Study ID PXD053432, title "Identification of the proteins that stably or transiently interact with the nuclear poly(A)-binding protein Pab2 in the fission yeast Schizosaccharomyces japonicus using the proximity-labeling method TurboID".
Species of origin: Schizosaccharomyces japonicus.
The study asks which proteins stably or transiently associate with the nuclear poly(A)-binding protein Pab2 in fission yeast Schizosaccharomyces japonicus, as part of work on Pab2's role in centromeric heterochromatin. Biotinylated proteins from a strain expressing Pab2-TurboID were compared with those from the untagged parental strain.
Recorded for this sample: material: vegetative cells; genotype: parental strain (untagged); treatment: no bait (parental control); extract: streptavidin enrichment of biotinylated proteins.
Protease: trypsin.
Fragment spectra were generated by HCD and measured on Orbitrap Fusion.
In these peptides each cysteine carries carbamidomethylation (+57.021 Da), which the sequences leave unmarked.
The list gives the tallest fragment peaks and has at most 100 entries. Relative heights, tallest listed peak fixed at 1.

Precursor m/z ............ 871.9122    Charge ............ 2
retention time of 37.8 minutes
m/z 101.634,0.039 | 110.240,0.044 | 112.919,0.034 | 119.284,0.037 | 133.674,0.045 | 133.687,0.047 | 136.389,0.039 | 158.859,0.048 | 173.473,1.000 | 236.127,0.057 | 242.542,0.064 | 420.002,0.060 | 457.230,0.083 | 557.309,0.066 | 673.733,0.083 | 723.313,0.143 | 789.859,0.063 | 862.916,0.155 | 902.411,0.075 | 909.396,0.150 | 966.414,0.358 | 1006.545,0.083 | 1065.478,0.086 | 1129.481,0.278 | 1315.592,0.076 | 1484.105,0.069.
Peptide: LLTTGQYGWSANM[Oxidation]ER
Estimated confidence: strong
Mods: oxidation on M13; Molecular formula: C75H115N21O25S; Calculated mass: 1741.8094 Da; Precursor mass error: +0.3 ppm; Bond coverage: 4 of 14; Organism: Schizosaccharomyces japonicus; Neutral mass: 1741.810 Da; Order taken from the database: L1-Q6, S10-R15
Peak annotations:
966.41 → y8
1129.48 → y9
862.92 → precursor-H2O^2
909.40 → y7
723.31 → y6
1065.48 → y9-CH4SO
902.41 → y8-CH4SO